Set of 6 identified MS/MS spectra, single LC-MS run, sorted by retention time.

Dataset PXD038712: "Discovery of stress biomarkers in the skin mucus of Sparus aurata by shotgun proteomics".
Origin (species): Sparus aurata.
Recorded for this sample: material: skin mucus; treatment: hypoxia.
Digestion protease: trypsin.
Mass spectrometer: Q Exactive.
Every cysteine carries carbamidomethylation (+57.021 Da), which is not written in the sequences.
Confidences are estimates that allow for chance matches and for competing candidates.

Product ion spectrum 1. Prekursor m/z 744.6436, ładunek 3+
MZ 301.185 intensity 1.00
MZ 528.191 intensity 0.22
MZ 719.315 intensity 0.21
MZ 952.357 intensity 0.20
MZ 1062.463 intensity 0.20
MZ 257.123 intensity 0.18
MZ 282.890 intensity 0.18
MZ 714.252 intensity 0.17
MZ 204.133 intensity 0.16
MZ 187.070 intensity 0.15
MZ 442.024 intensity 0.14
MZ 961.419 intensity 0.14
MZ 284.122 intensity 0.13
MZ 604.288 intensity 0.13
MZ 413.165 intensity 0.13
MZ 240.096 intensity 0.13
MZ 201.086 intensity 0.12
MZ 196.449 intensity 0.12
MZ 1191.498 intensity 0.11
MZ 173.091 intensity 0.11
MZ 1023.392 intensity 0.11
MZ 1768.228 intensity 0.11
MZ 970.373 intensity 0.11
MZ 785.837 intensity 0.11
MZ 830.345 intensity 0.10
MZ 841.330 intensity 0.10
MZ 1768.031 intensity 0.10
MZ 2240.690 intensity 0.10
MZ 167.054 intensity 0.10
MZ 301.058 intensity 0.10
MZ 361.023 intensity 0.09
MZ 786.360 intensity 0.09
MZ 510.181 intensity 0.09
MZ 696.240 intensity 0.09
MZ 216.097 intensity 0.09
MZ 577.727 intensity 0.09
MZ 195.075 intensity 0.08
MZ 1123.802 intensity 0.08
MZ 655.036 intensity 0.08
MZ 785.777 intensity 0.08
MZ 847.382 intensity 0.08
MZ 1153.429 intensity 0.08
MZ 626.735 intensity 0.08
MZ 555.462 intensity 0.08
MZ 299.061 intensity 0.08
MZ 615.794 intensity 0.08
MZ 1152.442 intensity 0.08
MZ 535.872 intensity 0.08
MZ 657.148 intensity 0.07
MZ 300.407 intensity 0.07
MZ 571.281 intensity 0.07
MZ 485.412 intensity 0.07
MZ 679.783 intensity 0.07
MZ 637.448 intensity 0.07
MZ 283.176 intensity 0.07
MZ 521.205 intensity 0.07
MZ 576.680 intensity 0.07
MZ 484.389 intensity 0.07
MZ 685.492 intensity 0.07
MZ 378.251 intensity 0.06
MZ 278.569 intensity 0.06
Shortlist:
1. QQPADEDGEAETNQDSSEPGK, confident, 99%
What each peak is: {"204.133": "y2", "301.185": "y3", "604.288": "y6", "719.315": "y7", "847.382": "y8", "961.419": "y9", "1062.463": "y10", "1191.498": "y11", "257.123": "b2", "841.330": "b8", "970.373": "b9", "283.176": "y3-H2O", "830.345": "y8-NH3", "240.096": "b2-NH3", "952.357": "b9-H2O", "1023.392": "b10-H2O", "1152.442": "b11-H2O", "1153.429": "b11-NH3", "173.091": "int(EA-CO)", "187.070": "int(AD)", "201.086": "int(EA)", "216.097": "int(TN)", "284.122": "int(PAD)", "413.165": "int(PADE)", "528.191": "int(PADED)"}

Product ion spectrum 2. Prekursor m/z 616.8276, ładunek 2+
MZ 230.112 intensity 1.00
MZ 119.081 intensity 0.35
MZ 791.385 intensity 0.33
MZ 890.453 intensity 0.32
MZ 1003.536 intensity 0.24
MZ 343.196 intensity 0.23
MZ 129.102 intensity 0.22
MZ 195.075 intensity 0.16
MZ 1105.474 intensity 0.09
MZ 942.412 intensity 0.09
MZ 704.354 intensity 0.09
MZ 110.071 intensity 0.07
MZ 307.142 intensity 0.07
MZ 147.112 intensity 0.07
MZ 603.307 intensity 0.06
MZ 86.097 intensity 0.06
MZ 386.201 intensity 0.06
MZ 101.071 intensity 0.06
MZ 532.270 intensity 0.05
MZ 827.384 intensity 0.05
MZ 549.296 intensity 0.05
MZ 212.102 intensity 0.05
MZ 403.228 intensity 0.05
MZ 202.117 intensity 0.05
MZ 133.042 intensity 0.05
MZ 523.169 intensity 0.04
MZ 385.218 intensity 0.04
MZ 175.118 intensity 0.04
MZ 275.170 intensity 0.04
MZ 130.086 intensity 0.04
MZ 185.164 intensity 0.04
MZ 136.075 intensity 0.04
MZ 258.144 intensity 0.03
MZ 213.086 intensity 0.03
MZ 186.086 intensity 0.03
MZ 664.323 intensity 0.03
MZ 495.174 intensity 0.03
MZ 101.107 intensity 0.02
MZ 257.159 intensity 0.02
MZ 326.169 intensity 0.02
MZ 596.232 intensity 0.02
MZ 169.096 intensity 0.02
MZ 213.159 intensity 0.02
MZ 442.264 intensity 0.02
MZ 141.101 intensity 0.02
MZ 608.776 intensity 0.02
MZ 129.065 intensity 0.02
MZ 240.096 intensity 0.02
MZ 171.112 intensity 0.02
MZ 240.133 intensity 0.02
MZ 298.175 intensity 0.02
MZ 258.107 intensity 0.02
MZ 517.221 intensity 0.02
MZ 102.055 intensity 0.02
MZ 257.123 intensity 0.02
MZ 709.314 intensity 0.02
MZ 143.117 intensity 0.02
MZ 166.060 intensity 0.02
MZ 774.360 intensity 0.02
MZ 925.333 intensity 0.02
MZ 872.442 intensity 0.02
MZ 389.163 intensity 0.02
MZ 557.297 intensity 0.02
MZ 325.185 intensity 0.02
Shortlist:
1. TQIGNTQTELK, probable, 90%
What each peak is: {"147.112": "y1", "890.453": "y8", "1003.536": "y9", "230.112": "b2", "343.196": "b3", "129.102": "y1-H2O", "130.086": "y1-NH3", "872.442": "y8-H2O", "557.297": "y10-H2O(2+)", "212.102": "b2-H2O", "213.086": "b2-NH3", "325.185": "b3-H2O", "326.169": "b3-NH3", "827.384": "b8-NH3", "202.117": "a2", "143.117": "int(IG-CO)", "171.112": "int(IG)", "386.201": "int(IGNT)", "86.097": "immonium L/I", "101.071": "immonium Q", "101.107": "immonium K", "102.055": "immonium E"}

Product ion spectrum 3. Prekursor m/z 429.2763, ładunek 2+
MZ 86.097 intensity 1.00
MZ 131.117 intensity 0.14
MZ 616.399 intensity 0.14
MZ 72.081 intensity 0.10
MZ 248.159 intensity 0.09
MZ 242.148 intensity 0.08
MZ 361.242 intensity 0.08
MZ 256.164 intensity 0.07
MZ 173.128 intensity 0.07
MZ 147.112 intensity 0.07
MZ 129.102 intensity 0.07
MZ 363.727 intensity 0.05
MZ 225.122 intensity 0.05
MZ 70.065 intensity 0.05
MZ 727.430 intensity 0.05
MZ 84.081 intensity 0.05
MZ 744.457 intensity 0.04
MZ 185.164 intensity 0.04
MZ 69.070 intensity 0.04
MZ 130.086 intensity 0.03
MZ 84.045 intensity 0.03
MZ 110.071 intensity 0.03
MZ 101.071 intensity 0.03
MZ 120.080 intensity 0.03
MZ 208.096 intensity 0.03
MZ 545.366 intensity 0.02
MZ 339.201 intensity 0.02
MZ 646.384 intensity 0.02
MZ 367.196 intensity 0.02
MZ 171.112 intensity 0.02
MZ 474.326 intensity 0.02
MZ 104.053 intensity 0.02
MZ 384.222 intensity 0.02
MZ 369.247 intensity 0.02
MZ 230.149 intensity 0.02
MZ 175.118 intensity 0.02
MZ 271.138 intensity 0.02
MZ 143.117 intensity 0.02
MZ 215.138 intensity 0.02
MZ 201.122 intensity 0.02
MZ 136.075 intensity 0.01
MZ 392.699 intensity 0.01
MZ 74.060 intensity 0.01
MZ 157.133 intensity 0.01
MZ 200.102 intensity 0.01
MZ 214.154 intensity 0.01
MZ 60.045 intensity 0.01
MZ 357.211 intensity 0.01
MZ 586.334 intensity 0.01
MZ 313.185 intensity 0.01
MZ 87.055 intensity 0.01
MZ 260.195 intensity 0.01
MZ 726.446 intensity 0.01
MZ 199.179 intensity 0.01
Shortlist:
1. IQAAILTK, confident, 99%
What each peak is: {"147.112": "y1", "248.159": "y2", "361.242": "y3", "474.326": "y4", "545.366": "y5", "616.399": "y6", "744.457": "y7", "242.148": "b2", "313.185": "b3", "384.222": "b4", "129.102": "y1-H2O", "130.086": "y1-NH3", "230.149": "y2-H2O", "726.446": "y7-H2O", "727.430": "y7-NH3", "363.727": "y7-H2O(2+)", "225.122": "b2-NH3", "367.196": "b4-NH3", "214.154": "a2", "200.102": "int(QA)", "215.138": "int(LT)", "256.164": "int(AAI)", "271.138": "int(QAA)", "369.247": "int(AAIL)", "74.060": "immonium T", "84.045": "immonium Q-NH3", "84.081": "immonium K-NH3", "86.097": "immonium L/I", "101.071": "immonium Q"}

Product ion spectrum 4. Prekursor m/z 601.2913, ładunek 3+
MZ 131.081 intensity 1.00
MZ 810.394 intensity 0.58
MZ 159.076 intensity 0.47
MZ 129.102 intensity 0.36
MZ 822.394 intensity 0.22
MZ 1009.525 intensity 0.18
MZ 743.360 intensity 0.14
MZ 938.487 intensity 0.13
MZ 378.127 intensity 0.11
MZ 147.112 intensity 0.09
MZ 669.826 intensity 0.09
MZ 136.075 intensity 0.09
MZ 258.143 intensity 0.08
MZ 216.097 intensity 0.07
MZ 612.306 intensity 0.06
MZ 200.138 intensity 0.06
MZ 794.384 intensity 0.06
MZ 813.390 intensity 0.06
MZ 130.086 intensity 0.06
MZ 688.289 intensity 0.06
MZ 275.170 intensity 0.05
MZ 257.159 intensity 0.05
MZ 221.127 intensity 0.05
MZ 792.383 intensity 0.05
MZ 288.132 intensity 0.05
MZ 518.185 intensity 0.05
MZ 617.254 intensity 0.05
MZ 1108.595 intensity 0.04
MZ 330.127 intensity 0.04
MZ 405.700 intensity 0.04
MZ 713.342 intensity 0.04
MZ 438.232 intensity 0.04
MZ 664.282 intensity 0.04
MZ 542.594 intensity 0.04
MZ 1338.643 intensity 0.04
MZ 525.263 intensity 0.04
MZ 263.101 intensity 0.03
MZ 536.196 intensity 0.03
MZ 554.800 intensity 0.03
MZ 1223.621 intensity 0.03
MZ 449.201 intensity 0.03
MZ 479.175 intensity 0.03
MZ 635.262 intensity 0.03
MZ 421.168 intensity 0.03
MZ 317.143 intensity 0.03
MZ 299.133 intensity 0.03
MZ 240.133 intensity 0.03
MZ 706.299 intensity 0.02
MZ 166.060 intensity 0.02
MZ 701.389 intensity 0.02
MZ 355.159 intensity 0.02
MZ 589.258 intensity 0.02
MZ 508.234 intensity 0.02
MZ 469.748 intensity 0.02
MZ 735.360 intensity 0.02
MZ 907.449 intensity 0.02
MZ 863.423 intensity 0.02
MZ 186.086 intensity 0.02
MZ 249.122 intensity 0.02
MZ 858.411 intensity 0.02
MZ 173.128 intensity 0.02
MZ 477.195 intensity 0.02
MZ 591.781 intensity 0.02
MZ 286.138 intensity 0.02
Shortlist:
1. SAGTFDDVAKPTSSYQK, confident, 99%
What each peak is: {"147.112": "y1", "275.170": "y2", "438.232": "y3", "525.263": "y4", "713.342": "y6", "810.394": "y7", "405.700": "y7(2+)", "938.487": "y8", "469.748": "y8(2+)", "1009.525": "y9", "1108.595": "y10", "554.800": "y10(2+)", "1223.621": "y11", "1338.643": "y12", "669.826": "y12(2+)", "743.360": "y13(2+)", "822.394": "y15(2+)", "159.076": "b2", "216.097": "b3", "317.143": "b4", "129.102": "y1-H2O", "130.086": "y1-NH3", "257.159": "y2-H2O", "258.143": "y2-NH3", "508.234": "y4-NH3", "792.383": "y7-H2O", "813.390": "y15-H2O(2+)", "299.133": "b4-H2O", "131.081": "a2", "200.138": "int(AK)", "221.127": "int(TF-CO)", "249.122": "int(TF)", "263.101": "int(FD)", "286.138": "int(DVA)", "330.127": "int(DDV)", "378.127": "int(FDD)", "421.168": "int(GTFD)", "477.195": "int(FDDV)", "479.175": "int(TFDD)", "136.075": "immonium Y"}

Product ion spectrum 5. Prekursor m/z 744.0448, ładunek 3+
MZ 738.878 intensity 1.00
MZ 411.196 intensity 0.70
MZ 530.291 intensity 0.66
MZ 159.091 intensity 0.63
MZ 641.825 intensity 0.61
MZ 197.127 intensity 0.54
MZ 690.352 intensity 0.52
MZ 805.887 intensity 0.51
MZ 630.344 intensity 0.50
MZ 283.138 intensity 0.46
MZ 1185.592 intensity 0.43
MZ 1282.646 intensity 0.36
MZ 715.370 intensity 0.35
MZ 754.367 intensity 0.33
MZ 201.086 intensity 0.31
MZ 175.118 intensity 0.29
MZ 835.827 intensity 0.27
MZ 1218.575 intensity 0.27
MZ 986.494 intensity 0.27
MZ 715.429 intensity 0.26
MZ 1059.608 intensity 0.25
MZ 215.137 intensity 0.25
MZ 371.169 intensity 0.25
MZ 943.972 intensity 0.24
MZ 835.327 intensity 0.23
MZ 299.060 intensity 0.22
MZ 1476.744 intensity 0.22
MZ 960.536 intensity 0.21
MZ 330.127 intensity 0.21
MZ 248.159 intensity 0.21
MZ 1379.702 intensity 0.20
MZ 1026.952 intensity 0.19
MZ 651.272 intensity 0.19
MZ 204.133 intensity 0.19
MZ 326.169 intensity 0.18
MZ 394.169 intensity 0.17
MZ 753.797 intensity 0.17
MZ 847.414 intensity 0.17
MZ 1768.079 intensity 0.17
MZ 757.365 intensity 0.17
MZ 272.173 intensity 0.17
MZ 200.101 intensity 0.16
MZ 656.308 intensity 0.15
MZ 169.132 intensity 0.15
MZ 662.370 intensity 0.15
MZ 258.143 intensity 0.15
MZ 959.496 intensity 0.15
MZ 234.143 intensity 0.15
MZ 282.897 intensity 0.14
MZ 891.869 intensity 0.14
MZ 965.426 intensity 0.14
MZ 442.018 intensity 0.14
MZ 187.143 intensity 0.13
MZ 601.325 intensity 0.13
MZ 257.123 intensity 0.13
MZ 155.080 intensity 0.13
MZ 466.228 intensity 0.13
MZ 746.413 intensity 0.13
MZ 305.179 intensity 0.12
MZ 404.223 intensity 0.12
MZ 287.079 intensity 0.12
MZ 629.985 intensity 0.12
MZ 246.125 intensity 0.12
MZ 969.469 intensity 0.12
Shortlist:
1. LTEPGQQPPPPESEIPKEEK, probable, 90%
What each peak is: {"630.344": "y5", "959.496": "y8", "1185.592": "y10", "1282.646": "y11", "641.825": "y11(2+)", "1379.702": "y12", "690.352": "y12(2+)", "1476.744": "y13", "738.878": "y13(2+)", "943.972": "y17(2+)", "215.137": "b2", "754.367": "b7", "258.143": "y2-H2O", "197.127": "b2-H2O", "326.169": "b3-H2O", "969.469": "b18-NH3(2+)", "187.143": "a2", "283.138": "int(PGQ)", "411.196": "int(PGQQ)"}
Probably co-isolated: AAGSCLYDECHSLNGCETGK/3 at m/z 743.64, with b3 200.101, y2 204.133, y3 305.179, y6 651.272, y9 965.426

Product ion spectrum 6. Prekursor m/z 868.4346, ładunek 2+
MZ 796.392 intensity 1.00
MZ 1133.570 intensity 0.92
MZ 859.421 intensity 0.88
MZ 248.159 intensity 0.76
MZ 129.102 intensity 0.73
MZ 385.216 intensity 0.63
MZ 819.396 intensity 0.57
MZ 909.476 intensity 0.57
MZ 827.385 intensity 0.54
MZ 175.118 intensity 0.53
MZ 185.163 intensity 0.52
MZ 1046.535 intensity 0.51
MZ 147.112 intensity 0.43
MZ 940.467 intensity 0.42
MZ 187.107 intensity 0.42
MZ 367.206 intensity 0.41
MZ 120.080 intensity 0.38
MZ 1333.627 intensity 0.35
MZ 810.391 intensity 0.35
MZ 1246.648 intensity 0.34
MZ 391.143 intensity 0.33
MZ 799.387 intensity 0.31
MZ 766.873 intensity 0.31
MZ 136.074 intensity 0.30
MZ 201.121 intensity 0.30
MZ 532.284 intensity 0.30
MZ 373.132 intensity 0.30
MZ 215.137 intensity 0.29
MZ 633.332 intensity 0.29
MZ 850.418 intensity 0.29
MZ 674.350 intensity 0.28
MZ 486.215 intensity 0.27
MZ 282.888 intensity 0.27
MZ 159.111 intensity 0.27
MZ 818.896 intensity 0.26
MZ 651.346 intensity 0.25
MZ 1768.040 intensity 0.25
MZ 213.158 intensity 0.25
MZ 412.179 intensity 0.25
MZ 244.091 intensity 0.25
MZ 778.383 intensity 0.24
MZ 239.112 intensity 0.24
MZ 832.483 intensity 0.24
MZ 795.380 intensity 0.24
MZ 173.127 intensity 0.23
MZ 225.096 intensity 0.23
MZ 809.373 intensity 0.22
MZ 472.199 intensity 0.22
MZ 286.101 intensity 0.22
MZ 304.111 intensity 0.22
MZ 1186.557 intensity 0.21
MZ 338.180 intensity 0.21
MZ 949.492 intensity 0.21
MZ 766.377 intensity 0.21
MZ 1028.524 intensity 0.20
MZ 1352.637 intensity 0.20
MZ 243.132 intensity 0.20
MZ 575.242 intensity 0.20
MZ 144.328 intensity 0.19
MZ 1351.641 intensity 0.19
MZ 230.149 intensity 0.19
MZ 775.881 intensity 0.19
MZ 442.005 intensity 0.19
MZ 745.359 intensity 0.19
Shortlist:
1. VSSDTLSHIYTFHTK, confident, 99%
What each peak is: {"147.112": "y1", "248.159": "y2", "385.216": "y3", "532.284": "y4", "633.332": "y5", "796.392": "y6", "909.476": "y7", "1046.535": "y8", "1133.570": "y9", "1246.648": "y10", "674.350": "y11(2+)", "818.896": "y14(2+)", "187.107": "b2", "827.385": "b8", "940.467": "b9", "1351.641": "b12", "795.380": "b14(2+)", "129.102": "y1-H2O", "230.149": "y2-H2O", "367.206": "y3-H2O", "778.383": "y6-H2O", "1028.524": "y8-H2O", "766.377": "y13-H2O(2+)", "766.873": "y13-NH3(2+)", "472.199": "b5-H2O", "809.373": "b8-H2O", "1186.557": "b11-H2O", "1333.627": "b12-H2O", "159.111": "a2", "799.387": "a8", "859.421": "prec-H2O(2+)", "173.127": "int(LS-CO)", "201.121": "int(LS)", "215.137": "int(TL)", "225.096": "int(SH)", "239.112": "int(HT)", "286.101": "int(SDT-H2O)", "304.111": "int(SDT)", "338.180": "int(LSH)", "391.143": "int(SSDT)", "120.080": "immonium F", "136.074": "immonium Y", "1352.637": "b12 13C"}